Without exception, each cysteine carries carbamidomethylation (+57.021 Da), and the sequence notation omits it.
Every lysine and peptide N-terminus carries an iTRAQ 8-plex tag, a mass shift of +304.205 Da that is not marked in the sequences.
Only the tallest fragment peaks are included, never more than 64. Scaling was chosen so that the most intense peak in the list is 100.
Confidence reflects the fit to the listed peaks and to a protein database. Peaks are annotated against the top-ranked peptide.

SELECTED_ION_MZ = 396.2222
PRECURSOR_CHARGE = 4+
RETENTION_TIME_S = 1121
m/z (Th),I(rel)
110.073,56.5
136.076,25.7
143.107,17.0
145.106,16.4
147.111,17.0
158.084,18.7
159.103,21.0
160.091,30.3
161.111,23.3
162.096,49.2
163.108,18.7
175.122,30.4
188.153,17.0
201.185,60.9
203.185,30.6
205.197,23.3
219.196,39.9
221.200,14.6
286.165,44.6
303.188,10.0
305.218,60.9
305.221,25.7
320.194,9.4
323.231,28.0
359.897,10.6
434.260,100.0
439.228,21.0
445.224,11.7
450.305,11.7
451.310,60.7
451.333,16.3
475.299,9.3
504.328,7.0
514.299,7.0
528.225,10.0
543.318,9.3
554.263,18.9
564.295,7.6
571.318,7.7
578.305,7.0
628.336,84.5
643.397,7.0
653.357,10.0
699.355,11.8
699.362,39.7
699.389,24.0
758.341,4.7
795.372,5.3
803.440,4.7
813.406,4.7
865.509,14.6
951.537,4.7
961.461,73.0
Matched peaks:
451.31  y1+
434.26  b1+
571.32  b2+
286.17  b2++
628.34  b3+
699.36  b4+
961.46  b6+
865.51  y5-H2O+
543.32  a2+
110.07  imm(H)
Match: EHGAFDAVK, 0.90
Mods: only the fixed ones | Chemical formula: C57[13C]14H112N18[15N]2O20 | Calculated mass: 1580.8772 Da | Precursor mass error: -11.1 ppm | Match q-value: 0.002 | Protein match: C-1-tetrahydrofolate synthase, cytoplasmic (MTHFD1, A0ABI8A560) | Position in protein: 776-784 | Observed mass: 1580.860 Da

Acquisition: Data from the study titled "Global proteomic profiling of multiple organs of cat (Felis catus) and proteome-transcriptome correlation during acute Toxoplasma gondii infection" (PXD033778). Species sampled: Felis catus. Proteolysis: trypsin. Run on TripleTOF 5600.